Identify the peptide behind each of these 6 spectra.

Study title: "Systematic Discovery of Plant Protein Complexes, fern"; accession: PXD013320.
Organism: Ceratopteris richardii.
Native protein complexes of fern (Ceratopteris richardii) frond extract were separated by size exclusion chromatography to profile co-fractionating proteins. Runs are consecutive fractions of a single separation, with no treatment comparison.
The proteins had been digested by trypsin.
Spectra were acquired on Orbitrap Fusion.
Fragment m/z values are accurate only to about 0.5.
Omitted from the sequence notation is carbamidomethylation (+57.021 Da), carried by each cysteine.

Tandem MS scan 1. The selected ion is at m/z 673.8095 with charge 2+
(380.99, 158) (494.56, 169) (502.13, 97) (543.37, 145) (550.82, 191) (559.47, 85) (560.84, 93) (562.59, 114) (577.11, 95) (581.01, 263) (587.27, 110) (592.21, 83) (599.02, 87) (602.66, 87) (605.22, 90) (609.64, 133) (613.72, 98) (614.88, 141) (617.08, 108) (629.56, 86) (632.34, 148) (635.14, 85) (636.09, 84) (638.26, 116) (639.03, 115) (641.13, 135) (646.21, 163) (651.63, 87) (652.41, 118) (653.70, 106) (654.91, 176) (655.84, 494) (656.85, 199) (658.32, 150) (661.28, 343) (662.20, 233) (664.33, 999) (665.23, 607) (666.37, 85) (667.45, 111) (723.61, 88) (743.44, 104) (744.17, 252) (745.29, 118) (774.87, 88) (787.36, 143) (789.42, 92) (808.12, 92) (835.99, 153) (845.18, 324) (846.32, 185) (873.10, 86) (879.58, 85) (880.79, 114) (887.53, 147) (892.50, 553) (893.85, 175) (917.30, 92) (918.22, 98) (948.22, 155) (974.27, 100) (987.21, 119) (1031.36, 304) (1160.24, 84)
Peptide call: ADEGETYTVSFK - confident
Peak labels:
(380.99, 158) [y3] (494.56, 169) [unknown] (502.13, 97) [b5] (543.37, 145) [unknown] (550.82, 191) [unknown] (559.47, 85) [unknown] (560.84, 93) [unknown] (562.59, 114) [unknown] (577.11, 95) [unknown] (581.01, 263) [y5 or y10++] (587.27, 110) [unknown] (592.21, 83) [unknown] (599.02, 87) [unknown] (602.66, 87) [unknown] (605.22, 90) [unknown] (609.64, 133) [unknown] (613.72, 98) [unknown] (614.88, 141) [unknown] (617.08, 108) [unknown] (629.56, 86) [unknown] (632.34, 148) [unknown] (635.14, 85) [unknown] (636.09, 84) [unknown] (638.26, 116) [y11++] (639.03, 115) [unknown] (641.13, 135) [unknown] (646.21, 163) [unknown] (651.63, 87) [unknown] (652.41, 118) [unknown] (653.70, 106) [unknown] (654.91, 176) [unknown] (655.84, 494) [unknown] (656.85, 199) [unknown] (658.32, 150) [unknown] (661.28, 343) [unknown] (662.20, 233) [unknown] (664.33, 999) [precursor-H2O++] (665.23, 607) [unknown] (666.37, 85) [unknown] (667.45, 111) [unknown] (723.61, 88) [unknown] (743.44, 104) [unknown] (744.17, 252) [y6] (745.29, 118) [y6 isotope] (774.87, 88) [unknown] (787.36, 143) [unknown] (789.42, 92) [unknown] (808.12, 92) [unknown] (835.99, 153) [unknown] (845.18, 324) [y7] (846.32, 185) [y7 isotope] (873.10, 86) [unknown] (879.58, 85) [unknown] (880.79, 114) [unknown] (887.53, 147) [unknown] (892.50, 553) [unknown] (893.85, 175) [unknown] (917.30, 92) [unknown] (918.22, 98) [unknown] (948.22, 155) [b9-H2O] (974.27, 100) [y8] (987.21, 119) [unknown] (1031.36, 304) [y9] (1160.24, 84) [y10]

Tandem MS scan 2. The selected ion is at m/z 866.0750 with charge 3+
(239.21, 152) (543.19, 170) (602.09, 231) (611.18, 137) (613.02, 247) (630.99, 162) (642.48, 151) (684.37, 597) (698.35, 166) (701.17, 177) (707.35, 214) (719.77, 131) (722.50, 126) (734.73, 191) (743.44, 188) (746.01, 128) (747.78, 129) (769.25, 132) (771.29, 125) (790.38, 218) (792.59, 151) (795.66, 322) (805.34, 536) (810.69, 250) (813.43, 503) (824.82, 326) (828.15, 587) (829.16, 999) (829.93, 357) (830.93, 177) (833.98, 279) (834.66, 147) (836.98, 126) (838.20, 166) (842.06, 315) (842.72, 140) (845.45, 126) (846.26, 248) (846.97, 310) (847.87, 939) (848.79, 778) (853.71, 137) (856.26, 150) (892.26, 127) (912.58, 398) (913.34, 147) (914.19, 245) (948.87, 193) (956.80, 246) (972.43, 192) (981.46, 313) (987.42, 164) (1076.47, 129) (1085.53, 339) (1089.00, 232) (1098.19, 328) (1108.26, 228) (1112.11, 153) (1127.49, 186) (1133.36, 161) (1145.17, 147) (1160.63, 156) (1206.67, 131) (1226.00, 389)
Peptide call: KAPTETEETSENM(+15.99)GYVEPLAQQK - probable
Peak labels:
(239.21, 152) [unknown] (543.19, 170) [unknown] (602.09, 231) [unknown] (611.18, 137) [unknown] (613.02, 247) [unknown] (630.99, 162) [unknown] (642.48, 151) [unknown] (684.37, 597) [y6] (698.35, 166) [unknown] (701.17, 177) [unknown] (707.35, 214) [unknown] (719.77, 131) [unknown] (722.50, 126) [unknown] (734.73, 191) [unknown] (743.44, 188) [unknown] (746.01, 128) [unknown] (747.78, 129) [unknown] (769.25, 132) [unknown] (771.29, 125) [unknown] (790.38, 218) [unknown] (792.59, 151) [unknown] (795.66, 322) [unknown] (805.34, 536) [y14++] (810.69, 250) [unknown] (813.43, 503) [y7] (824.82, 326) [unknown] (828.15, 587) [unknown] (829.16, 999) [unknown] (829.93, 357) [unknown] (830.93, 177) [unknown] (833.98, 279) [b15-H2O++] (834.66, 147) [unknown] (836.98, 126) [unknown] (838.20, 166) [unknown] (842.06, 315) [unknown] (842.72, 140) [b15++] (845.45, 126) [unknown] (846.26, 248) [unknown] (846.97, 310) [unknown] (847.87, 939) [unknown] (848.79, 778) [unknown] (853.71, 137) [unknown] (856.26, 150) [y15++] (892.26, 127) [b16++] (912.58, 398) [y8] (913.34, 147) [unknown] (914.19, 245) [unknown] (948.87, 193) [unknown] (956.80, 246) [b17++] (972.43, 192) [unknown] (981.46, 313) [unknown] (987.42, 164) [b9] (1076.47, 129) [unknown] (1085.53, 339) [unknown] (1089.00, 232) [unknown] (1098.19, 328) [unknown] (1108.26, 228) [unknown] (1112.11, 153) [unknown] (1127.49, 186) [unknown] (1133.36, 161) [unknown] (1145.17, 147) [unknown] (1160.63, 156) [unknown] (1206.67, 131) [unknown] (1226.00, 389) [b22++]

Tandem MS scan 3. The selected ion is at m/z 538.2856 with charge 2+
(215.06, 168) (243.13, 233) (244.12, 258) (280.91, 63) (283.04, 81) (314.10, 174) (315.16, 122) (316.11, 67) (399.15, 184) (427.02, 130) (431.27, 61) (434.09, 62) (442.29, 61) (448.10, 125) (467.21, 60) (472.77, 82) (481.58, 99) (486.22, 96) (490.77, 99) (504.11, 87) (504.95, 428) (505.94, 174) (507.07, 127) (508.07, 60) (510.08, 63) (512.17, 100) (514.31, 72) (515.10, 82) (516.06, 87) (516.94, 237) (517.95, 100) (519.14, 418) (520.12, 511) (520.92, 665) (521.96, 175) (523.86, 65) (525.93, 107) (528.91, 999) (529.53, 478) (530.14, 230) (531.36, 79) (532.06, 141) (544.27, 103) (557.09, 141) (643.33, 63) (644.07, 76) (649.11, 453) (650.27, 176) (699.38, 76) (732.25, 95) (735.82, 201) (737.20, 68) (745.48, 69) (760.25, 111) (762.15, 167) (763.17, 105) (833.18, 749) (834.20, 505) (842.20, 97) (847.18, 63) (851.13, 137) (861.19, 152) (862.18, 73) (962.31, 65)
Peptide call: LEALSQAESK - confident
Peak labels:
(215.06, 168) [a2] (243.13, 233) [b2] (244.12, 258) [unknown] (280.91, 63) [unknown] (283.04, 81) [unknown] (314.10, 174) [b3] (315.16, 122) [unknown] (316.11, 67) [unknown] (399.15, 184) [a4] (427.02, 130) [b4] (431.27, 61) [unknown] (434.09, 62) [y4] (442.29, 61) [unknown] (448.10, 125) [unknown] (467.21, 60) [unknown] (472.77, 82) [unknown] (481.58, 99) [y9++] (486.22, 96) [unknown] (490.77, 99) [unknown] (504.11, 87) [unknown] (504.95, 428) [unknown] (505.94, 174) [unknown] (507.07, 127) [unknown] (508.07, 60) [unknown] (510.08, 63) [unknown] (512.17, 100) [unknown] (514.31, 72) [b5] (515.10, 82) [unknown] (516.06, 87) [unknown] (516.94, 237) [unknown] (517.95, 100) [unknown] (519.14, 418) [unknown] (520.12, 511) [unknown] (520.92, 665) [unknown] (521.96, 175) [unknown] (523.86, 65) [unknown] (525.93, 107) [unknown] (528.91, 999) [precursor-H2O++] (529.53, 478) [unknown] (530.14, 230) [unknown] (531.36, 79) [unknown] (532.06, 141) [unknown] (544.27, 103) [unknown] (557.09, 141) [unknown] (643.33, 63) [unknown] (644.07, 76) [unknown] (649.11, 453) [y6] (650.27, 176) [y6 isotope] (699.38, 76) [unknown] (732.25, 95) [unknown] (735.82, 201) [unknown] (737.20, 68) [unknown] (745.48, 69) [unknown] (760.25, 111) [unknown] (762.15, 167) [y7] (763.17, 105) [y7 isotope] (833.18, 749) [y8] (834.20, 505) [y8 isotope] (842.20, 97) [b8] (847.18, 63) [unknown] (851.13, 137) [unknown] (861.19, 152) [unknown] (862.18, 73) [unknown] (962.31, 65) [y9]

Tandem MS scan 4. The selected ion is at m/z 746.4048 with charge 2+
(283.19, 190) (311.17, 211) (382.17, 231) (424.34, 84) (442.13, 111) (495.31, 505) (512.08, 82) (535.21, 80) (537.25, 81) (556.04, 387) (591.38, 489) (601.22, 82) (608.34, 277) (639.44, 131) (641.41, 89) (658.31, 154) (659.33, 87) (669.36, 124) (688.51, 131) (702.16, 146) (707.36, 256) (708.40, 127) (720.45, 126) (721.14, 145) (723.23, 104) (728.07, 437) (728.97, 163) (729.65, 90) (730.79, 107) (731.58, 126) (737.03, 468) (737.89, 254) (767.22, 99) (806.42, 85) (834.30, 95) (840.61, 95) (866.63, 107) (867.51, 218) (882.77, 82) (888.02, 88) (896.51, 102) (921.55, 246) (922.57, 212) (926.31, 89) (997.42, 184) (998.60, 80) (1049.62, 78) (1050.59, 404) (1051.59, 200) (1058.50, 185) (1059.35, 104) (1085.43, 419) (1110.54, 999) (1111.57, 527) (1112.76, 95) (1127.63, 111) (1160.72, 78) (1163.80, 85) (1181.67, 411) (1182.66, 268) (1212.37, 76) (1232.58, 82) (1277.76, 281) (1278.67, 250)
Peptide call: TLNLEDVVIGQYK - confident
Peak labels:
(283.19, 190) [unknown] (311.17, 211) [b3-H2O] (382.17, 231) [unknown] (424.34, 84) [b4-H2O] (442.13, 111) [unknown] (495.31, 505) [y4] (512.08, 82) [unknown] (535.21, 80) [unknown] (537.25, 81) [unknown] (556.04, 387) [unknown] (591.38, 489) [y5-NH3] (601.22, 82) [unknown] (608.34, 277) [y5] (639.44, 131) [y11++] (641.41, 89) [unknown] (658.31, 154) [unknown] (659.33, 87) [unknown] (669.36, 124) [b6-NH3] (688.51, 131) [unknown] (702.16, 146) [unknown] (707.36, 256) [y6] (708.40, 127) [y6 isotope] (720.45, 126) [unknown] (721.14, 145) [unknown] (723.23, 104) [unknown] (728.07, 437) [unknown] (728.97, 163) [unknown] (729.65, 90) [unknown] (730.79, 107) [unknown] (731.58, 126) [unknown] (737.03, 468) [precursor-H2O++] (737.89, 254) [unknown] (767.22, 99) [unknown] (806.42, 85) [y7] (834.30, 95) [unknown] (840.61, 95) [unknown] (866.63, 107) [unknown] (867.51, 218) [b8-NH3] (882.77, 82) [unknown] (888.02, 88) [unknown] (896.51, 102) [unknown] (921.55, 246) [y8] (922.57, 212) [unknown] (926.31, 89) [unknown] (997.42, 184) [unknown] (998.60, 80) [unknown] (1049.62, 78) [unknown] (1050.59, 404) [y9] (1051.59, 200) [y9 isotope] (1058.50, 185) [unknown] (1059.35, 104) [unknown] (1085.43, 419) [unknown] (1110.54, 999) [unknown] (1111.57, 527) [unknown] (1112.76, 95) [unknown] (1127.63, 111) [unknown] (1160.72, 78) [unknown] (1163.80, 85) [y10] (1181.67, 411) [unknown] (1182.66, 268) [unknown] (1212.37, 76) [unknown] (1232.58, 82) [unknown] (1277.76, 281) [y11] (1278.67, 250) [y11 isotope]

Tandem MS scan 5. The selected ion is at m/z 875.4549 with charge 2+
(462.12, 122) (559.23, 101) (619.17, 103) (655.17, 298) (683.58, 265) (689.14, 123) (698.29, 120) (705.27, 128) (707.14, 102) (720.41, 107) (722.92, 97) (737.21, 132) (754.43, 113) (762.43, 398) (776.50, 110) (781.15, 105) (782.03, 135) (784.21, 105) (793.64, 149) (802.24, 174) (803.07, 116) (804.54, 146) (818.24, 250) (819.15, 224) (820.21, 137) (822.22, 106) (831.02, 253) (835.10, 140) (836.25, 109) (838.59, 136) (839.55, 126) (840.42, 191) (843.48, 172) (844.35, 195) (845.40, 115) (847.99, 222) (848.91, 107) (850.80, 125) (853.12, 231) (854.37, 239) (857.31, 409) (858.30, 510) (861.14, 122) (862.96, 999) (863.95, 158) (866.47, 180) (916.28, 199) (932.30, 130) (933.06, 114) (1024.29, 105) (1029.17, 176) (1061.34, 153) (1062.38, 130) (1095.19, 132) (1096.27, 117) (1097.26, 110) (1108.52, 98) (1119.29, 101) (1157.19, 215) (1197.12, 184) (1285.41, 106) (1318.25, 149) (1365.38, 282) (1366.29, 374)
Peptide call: LIYDLADQGGELSSLR - probable
Peak labels:
(462.12, 122) [y4] (559.23, 101) [unknown] (619.17, 103) [unknown] (655.17, 298) [unknown] (683.58, 265) [unknown] (689.14, 123) [unknown] (698.29, 120) [unknown] (705.27, 128) [unknown] (707.14, 102) [unknown] (720.41, 107) [unknown] (722.92, 97) [unknown] (737.21, 132) [unknown] (754.43, 113) [unknown] (762.43, 398) [y14++] (776.50, 110) [a7] (781.15, 105) [unknown] (782.03, 135) [unknown] (784.21, 105) [unknown] (793.64, 149) [unknown] (802.24, 174) [unknown] (803.07, 116) [unknown] (804.54, 146) [b7] (818.24, 250) [y8] (819.15, 224) [unknown] (820.21, 137) [unknown] (822.22, 106) [unknown] (831.02, 253) [unknown] (835.10, 140) [unknown] (836.25, 109) [unknown] (838.59, 136) [unknown] (839.55, 126) [unknown] (840.42, 191) [unknown] (843.48, 172) [unknown] (844.35, 195) [unknown] (845.40, 115) [unknown] (847.99, 222) [unknown] (848.91, 107) [unknown] (850.80, 125) [unknown] (853.12, 231) [unknown] (854.37, 239) [unknown] (857.31, 409) [unknown] (858.30, 510) [unknown] (861.14, 122) [unknown] (862.96, 999) [unknown] (863.95, 158) [unknown] (866.47, 180) [precursor-H2O++] (916.28, 199) [unknown] (932.30, 130) [b8] (933.06, 114) [unknown] (1024.29, 105) [unknown] (1029.17, 176) [unknown] (1061.34, 153) [y10] (1062.38, 130) [y10 isotope] (1095.19, 132) [unknown] (1096.27, 117) [unknown] (1097.26, 110) [unknown] (1108.52, 98) [unknown] (1119.29, 101) [unknown] (1157.19, 215) [unknown] (1197.12, 184) [unknown] (1285.41, 106) [unknown] (1318.25, 149) [unknown] (1365.38, 282) [unknown] (1366.29, 374) [unknown]

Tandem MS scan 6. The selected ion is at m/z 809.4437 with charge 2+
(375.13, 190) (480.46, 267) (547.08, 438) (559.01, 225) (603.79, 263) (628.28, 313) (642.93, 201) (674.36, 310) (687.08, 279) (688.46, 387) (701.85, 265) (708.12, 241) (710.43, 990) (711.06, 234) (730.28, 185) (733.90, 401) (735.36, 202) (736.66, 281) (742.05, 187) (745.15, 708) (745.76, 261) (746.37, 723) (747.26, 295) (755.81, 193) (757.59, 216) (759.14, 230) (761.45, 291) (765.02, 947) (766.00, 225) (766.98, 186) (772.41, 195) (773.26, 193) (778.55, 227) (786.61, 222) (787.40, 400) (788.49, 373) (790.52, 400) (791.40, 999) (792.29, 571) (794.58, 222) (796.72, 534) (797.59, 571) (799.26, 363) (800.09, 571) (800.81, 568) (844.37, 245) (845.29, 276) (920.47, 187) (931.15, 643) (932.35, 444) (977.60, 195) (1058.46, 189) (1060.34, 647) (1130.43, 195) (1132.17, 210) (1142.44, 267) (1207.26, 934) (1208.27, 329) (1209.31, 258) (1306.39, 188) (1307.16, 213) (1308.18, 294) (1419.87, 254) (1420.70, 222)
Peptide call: VVLVM(+15.99)ESVADALVEK - confident
Peak labels:
(375.13, 190) [y3] (480.46, 267) [unknown] (547.08, 438) [unknown] (559.01, 225) [y5] (603.79, 263) [unknown] (628.28, 313) [unknown] (642.93, 201) [unknown] (674.36, 310) [y6] (687.08, 279) [b6] (688.46, 387) [unknown] (701.85, 265) [unknown] (708.12, 241) [unknown] (710.43, 990) [y13++] (711.06, 234) [unknown] (730.28, 185) [unknown] (733.90, 401) [unknown] (735.36, 202) [unknown] (736.66, 281) [unknown] (742.05, 187) [unknown] (745.15, 708) [y7] (745.76, 261) [unknown] (746.37, 723) [unknown] (747.26, 295) [unknown] (755.81, 193) [unknown] (757.59, 216) [unknown] (759.14, 230) [unknown] (761.45, 291) [unknown] (765.02, 947) [unknown] (766.00, 225) [unknown] (766.98, 186) [unknown] (772.41, 195) [unknown] (773.26, 193) [unknown] (778.55, 227) [unknown] (786.61, 222) [unknown] (787.40, 400) [unknown] (788.49, 373) [unknown] (790.52, 400) [unknown] (791.40, 999) [unknown] (792.29, 571) [unknown] (794.58, 222) [unknown] (796.72, 534) [unknown] (797.59, 571) [unknown] (799.26, 363) [unknown] (800.09, 571) [precursor-H2O++] (800.81, 568) [unknown] (844.37, 245) [y8] (845.29, 276) [a8] (920.47, 187) [unknown] (931.15, 643) [y9] (932.35, 444) [unknown] (977.60, 195) [unknown] (1058.46, 189) [unknown] (1060.34, 647) [y10] (1130.43, 195) [b11] (1132.17, 210) [unknown] (1142.44, 267) [unknown] (1207.26, 934) [y11] (1208.27, 329) [y11 isotope] (1209.31, 258) [unknown] (1306.39, 188) [y12] (1307.16, 213) [unknown] (1308.18, 294) [unknown] (1419.87, 254) [unknown] (1420.70, 222) [unknown]